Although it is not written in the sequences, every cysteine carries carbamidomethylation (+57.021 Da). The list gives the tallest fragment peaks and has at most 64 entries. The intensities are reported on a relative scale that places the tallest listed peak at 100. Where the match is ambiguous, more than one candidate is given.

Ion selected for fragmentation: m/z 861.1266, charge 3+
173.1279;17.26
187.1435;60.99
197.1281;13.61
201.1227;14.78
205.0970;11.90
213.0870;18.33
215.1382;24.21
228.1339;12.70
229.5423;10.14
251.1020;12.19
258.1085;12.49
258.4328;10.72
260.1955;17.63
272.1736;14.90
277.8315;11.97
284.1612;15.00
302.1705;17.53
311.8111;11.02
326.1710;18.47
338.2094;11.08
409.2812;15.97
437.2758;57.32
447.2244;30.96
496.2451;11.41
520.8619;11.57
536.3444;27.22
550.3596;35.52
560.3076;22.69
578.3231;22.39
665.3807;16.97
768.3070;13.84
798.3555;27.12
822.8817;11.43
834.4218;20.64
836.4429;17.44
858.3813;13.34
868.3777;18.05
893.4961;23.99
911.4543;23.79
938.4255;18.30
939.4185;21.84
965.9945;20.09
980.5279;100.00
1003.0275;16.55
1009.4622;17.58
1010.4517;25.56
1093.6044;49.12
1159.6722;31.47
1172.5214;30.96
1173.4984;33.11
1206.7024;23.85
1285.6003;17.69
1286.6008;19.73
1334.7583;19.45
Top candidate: TLSYLPDLSQEQLLSEVEYLLK
Est. probability: 99%
Alternatives: none in contention
Modifications: none; Error: +0.2 ppm; Share of listed intensity explained: 48%; Backbone bonds with an ion: 12 of 21; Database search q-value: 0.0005; Observed mass: 2580.358 Da; Cleavage: one end was not made by the enzyme
Peak assignments: 980.5279 [y8] | 187.1435 [y3 2+] | 1093.6044 [y9] | 447.2244 [b4-H2O] | 536.3444 [y4] | 215.1382 [b2] | 893.4961 [y7] | 1206.7024 [y10] | 560.3076 [b5-H2O] | 578.3231 [b5] | 1334.7583 [y11] | 326.1710 [LPD internal] | 213.0870 [PD internal] | 260.1955 [y2] | 302.1705 [b3] | 173.1279 [LS-CO internal] | 665.3807 [y5] | 284.1612 [b3-H2O] | 201.1227 [LS internal] | 197.1281 [b2-H2O] | 258.1085 [QE internal] | 251.1020 [SY internal]

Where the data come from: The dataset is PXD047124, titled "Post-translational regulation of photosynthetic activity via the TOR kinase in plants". This sample is of Nicotiana benthamiana origin. Sample details: material: leaf; treatment: biotin labelling; time: 2 h; extract: streptavidin enrichment of biotinylated proteins. Proteolytic enzyme: trypsin. MS instrument: Q Exactive | fragmentation: HCD.